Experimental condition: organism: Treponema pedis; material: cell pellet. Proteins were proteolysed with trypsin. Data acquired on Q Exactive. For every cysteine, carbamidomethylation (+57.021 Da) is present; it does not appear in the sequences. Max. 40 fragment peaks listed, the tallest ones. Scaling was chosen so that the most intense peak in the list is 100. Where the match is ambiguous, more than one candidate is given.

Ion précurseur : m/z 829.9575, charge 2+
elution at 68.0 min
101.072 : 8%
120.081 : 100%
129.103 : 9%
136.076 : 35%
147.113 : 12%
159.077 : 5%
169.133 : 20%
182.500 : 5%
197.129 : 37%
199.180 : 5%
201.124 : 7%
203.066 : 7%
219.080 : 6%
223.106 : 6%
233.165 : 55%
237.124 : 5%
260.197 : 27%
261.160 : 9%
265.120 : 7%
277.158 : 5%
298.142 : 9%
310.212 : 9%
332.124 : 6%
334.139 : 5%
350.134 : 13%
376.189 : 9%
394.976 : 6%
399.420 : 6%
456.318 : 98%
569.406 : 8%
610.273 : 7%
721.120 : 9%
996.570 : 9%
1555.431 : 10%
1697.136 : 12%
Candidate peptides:
1) LFDSLSYTYLPVIK - 99%
Monoisotopic mass: 1657.8967 Da
Mass error: +2.3 ppm
Intensity explained: 82%
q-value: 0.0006
From protein: Glycoside hydrolase (TPE_1105, S6A3J0)
Location: 30-43
Order not fixed by the main ion series: L1-F2, S4-S6, Y7-Y9, P11-V12
Labelled peaks: 147.11 -> y(1); 260.20 -> y(2); 456.32 -> y(4); 569.41 -> y(5); 996.57 -> y(8); 261.16 -> b(2); 376.19 -> b(3); 129.10 -> y(1)-H2O; 233.17 -> a(2); 169.13 -> int. PV-CO; 197.13 -> int. PV; 201.12 -> int. SL; 203.07 -> int. DS; 237.12 -> int. YT-CO; 265.12 -> int. YT; 310.21 -> int. LPV; 332.12 -> int. FDS-H2O; 350.13 -> int. FDS; 120.08 -> immonium F; 136.08 -> immonium Y